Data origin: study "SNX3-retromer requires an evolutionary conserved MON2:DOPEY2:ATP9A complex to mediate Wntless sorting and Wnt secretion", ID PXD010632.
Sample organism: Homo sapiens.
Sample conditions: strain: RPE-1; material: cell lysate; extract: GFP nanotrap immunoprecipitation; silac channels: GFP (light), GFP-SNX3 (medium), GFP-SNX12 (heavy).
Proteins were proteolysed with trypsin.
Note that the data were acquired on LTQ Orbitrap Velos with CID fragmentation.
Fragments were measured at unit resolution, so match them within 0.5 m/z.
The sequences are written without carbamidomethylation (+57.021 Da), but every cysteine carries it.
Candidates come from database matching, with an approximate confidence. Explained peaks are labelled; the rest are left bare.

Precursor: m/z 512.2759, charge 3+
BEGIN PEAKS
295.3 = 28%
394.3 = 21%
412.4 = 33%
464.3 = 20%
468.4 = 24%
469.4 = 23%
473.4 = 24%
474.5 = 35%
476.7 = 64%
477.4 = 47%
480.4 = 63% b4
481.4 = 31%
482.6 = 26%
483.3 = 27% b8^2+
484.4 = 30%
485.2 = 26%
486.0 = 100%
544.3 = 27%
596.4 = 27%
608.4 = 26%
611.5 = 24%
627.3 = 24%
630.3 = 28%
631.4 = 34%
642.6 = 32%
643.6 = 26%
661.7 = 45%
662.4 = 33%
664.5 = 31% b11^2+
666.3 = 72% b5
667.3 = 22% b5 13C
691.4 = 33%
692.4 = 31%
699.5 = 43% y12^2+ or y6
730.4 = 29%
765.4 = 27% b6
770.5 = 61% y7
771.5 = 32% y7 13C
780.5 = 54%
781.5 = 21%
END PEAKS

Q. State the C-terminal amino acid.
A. The residue is lysine (K).

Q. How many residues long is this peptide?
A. 13 residues in total.

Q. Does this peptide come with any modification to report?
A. Yes, it has a SILAC label on K9 and a SILAC label on K13.

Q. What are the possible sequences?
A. HINDWVAEK[Label:2H(4)]TEGK[Label:2H(4)] (confidence 99%)